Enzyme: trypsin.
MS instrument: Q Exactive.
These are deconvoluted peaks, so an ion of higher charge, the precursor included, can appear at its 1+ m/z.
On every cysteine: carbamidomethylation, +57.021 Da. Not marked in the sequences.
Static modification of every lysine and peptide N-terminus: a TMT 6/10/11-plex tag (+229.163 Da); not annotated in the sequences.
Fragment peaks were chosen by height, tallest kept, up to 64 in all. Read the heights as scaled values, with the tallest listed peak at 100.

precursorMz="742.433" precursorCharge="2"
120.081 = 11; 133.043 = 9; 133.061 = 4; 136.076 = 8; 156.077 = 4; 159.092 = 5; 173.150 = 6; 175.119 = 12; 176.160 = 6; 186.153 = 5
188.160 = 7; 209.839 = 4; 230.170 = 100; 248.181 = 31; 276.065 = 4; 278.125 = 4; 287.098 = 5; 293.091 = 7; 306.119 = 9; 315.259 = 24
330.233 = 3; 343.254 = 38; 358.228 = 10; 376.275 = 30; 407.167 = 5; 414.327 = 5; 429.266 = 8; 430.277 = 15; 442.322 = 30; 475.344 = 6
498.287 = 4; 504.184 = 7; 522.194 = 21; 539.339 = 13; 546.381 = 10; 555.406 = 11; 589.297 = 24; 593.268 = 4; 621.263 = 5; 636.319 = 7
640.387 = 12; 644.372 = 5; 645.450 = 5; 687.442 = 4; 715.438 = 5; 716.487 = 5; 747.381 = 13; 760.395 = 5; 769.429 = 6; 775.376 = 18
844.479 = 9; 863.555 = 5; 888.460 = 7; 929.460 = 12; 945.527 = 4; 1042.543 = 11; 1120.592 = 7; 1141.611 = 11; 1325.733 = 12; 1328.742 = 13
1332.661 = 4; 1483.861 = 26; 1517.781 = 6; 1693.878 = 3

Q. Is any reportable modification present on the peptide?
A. Nope.

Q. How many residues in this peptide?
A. A total of 8 residues.

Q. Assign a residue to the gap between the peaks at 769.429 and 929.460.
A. Gap: 160.031 | Match: cysteine (C) with carbamidomethylation | Residue mass: 160.031

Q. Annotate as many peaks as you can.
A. intact tag = 230.17 | b1+ = 343.25 | y1+ = 376.28 | b2+ = 442.32 | parent+ = 1483.86 | a1+ = 315.26 | y2+ = 539.34 | y5+ = 929.46 | y3+ = 640.39 | b3+ = 555.41 | y7+ = 1141.61 | y6+ = 1042.54 | C(cam) immonium = 133.04 | b5+ = 844.48 | Y immonium = 136.08 | y4+ = 769.43 | b4+ = 715.44 | a2+ = 414.33 | b6+ = 945.53 | a4+ = 687.44

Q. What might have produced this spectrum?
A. LVLCETYK
Confidence in the match: 0.99

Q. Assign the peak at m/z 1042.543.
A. m/z 1042.543 is due to y6+, that is, the last 6 residues (LCETYK), charge 1+.

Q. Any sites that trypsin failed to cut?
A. No missed sites.

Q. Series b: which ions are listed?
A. b1, b2, b3, b4, b5 and b6.

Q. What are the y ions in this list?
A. y1, y2, y3, y4, y5, y6 and y7.